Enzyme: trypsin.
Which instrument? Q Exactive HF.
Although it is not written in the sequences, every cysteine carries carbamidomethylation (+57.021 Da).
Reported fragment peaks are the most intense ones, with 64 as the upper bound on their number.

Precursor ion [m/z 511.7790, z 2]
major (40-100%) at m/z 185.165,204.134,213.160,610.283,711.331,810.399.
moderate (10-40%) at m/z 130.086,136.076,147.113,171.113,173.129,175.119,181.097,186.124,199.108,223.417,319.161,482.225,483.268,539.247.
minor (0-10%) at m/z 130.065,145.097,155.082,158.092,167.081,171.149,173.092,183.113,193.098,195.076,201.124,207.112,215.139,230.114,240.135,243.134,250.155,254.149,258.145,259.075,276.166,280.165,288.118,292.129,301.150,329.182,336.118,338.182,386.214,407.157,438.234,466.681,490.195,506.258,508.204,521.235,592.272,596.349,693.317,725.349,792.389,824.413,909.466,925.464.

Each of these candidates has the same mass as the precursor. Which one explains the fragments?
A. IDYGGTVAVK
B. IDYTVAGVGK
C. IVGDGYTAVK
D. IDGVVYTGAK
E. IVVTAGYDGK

E
Totals of matched b and y ions: 2 for A, 3 for B, 4 for C, 2 for D and 10 for E.

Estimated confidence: 99%
Fragment matches: y1 +K = 147.113; y2 +G = 204.134; y3 +D = 319.161; y4 +Y = 482.225; y5 +G = 539.247; y6 +A = 610.283; y7 +T = 711.331; y8 +V = 810.399; y9 +V = 909.466; b2 +IV = 213.160; y1-NH3 = 130.086; y2-H2O = 186.124; y3-H2O = 301.150; y5-H2O = 521.235; y6-H2O = 592.272; y7-H2O = 693.317; y8-H2O = 792.389; a2 = 185.165; int TA-CO = 145.097; int TA-H2O = 155.082; int TA = 173.092; int VT-CO = 173.129; int VT-H2O = 183.113; int VT = 201.124; int TAG = 230.114; int AGY = 292.129; int VTAG = 329.182; int GYD = 336.118; int AGYD = 407.157; imm Y = 136.076